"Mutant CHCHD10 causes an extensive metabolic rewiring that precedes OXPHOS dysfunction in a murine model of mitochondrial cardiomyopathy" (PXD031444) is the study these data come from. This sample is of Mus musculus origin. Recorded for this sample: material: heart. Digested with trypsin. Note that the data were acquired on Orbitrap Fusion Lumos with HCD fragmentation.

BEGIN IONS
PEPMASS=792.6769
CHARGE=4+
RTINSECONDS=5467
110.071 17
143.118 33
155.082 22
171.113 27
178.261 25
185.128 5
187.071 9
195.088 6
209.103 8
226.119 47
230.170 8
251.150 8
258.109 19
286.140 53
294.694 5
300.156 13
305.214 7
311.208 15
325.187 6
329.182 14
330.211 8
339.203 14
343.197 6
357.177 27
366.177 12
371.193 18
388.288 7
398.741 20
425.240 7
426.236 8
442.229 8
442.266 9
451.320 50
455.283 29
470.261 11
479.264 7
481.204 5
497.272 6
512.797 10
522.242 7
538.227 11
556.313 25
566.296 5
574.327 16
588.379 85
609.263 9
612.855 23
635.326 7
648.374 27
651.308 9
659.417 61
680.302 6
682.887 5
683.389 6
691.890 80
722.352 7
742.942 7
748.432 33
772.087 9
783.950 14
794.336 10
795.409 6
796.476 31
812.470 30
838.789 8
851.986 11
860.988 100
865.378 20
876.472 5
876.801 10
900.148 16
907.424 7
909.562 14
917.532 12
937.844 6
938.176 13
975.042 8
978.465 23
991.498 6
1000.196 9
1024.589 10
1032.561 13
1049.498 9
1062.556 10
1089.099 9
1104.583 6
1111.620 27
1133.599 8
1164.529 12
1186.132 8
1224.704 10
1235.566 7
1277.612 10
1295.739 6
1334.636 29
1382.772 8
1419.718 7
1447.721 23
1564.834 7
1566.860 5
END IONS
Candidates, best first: {"VADALANAAGHLDDLPGALSALSDLHAHK[TMTpro]": "high"}
Mods: a TMTpro tag on K29
Elemental formula: C132[13C]7H224N38[15N]2O44
Monoisotopic mass: 3166.6696 Da
Mass error: +2.8 ppm
Backbone bonds with an ion: 24 of 28
Stretches of unproven order: V1-A2, N7-A9, P16-G17
Annotation: 451.320 y1 | 588.379 y2 | 294.694 y2^2 | 659.417 y3 | 330.211 y3^2 | 796.476 y4 | 398.741 y4^2 | 909.562 y5 | 455.283 y5^2 | 1024.589 y6 | 512.797 y6^2 | 1111.620 y7 | 556.313 y7^2 | 1224.704 y8 | 612.855 y8^2 | 1295.739 y9 | 648.374 y9^2 | 1382.772 y10 | 691.890 y10^2 | 748.432 y11^2 | 783.950 y12^2 | 860.988 y14^2 | 574.327 y14^3 | 917.532 y15^2 | 975.042 y16^2 | 1032.561 y17^2 | 1089.099 y18^2 | 772.087 y19^3 | 1186.132 y20^2 | 876.472 y23^3 | 900.148 y24^3 | 937.844 y25^3 | 171.113 b2 | 286.140 b3 | 357.177 b4 | 470.261 b5 | 991.498 b11 | 1104.583 b12 | 1334.636 b14 | 1447.721 b15 | 682.887 y10-H2O^2 | 851.986 y14-H2O^2 | 143.118 a2 | 329.182 a4 | 442.266 a5 | 1419.718 a15 | 155.082 internal PG | 185.128 internal AL | 187.071 internal AD | 195.088 internal GH | 209.103 internal HA | 226.119 internal PGA | 251.150 internal HL | 258.109 internal ADA | 300.156 internal DAL | 339.203 internal LPGA | 343.197 internal ALSA | 366.177 internal HLD | 371.193 internal ADAL | 426.236 internal PGALS | 481.204 internal HLDD | 497.272 internal PGALSA | 110.071 imm H | 305.214 whole tag | 683.389 y10-H2O^2 13C | 876.801 y23^3 13C | 938.176 y25^3 13C